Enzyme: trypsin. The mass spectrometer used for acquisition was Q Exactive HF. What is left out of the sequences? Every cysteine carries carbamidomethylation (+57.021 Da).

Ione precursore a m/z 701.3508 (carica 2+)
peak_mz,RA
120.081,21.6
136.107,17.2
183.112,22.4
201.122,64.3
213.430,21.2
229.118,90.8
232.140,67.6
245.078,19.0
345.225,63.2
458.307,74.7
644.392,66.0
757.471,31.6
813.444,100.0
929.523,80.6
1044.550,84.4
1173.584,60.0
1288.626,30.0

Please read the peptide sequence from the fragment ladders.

With a charge of 2+, the precursor at m/z 701.3508 amounts to 1400.687 Da as a neutral molecule.

y ladder from the C-terminus, baseline water + proton = 19.018:
y2 232.140: +213.122 = possibly G + R, or N + V
y3 345.225: +113.085 = L/I
y4 458.307: +113.082 = L/I
y5 644.392: +186.085 = W
y6 757.471: +113.079 = L/I
y8 929.523: +172.052 = possibly D + G
y9 1044.550: +115.027 = D
y10 1173.584: +129.034 = E
y11 1288.626: +115.042 = D
Interval from the last y ion to the full peptide (MH+): 113.07 = L/I

From these steps alone: LDED[172.052]LWLL[213.122]. Mass does not tell L from I, so L stands for either.

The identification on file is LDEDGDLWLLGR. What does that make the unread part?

GD weighs 172.048, for the gap of 172.052.
GR weighs 213.123, for the gap of 213.122.
Its calculated mass is 1400.694 Da, and the precursor gives 1400.687.

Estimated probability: 90%
Peak annotations:
- 201.122: a2
- 229.118: b2
- 232.140: y2
- 245.078: internal DE
- 345.225: y3
- 458.307: y4
- 644.392: y5
- 757.471: y6
- 929.523: y8
- 1044.550: y9
- 1173.584: y10
- 1288.626: y11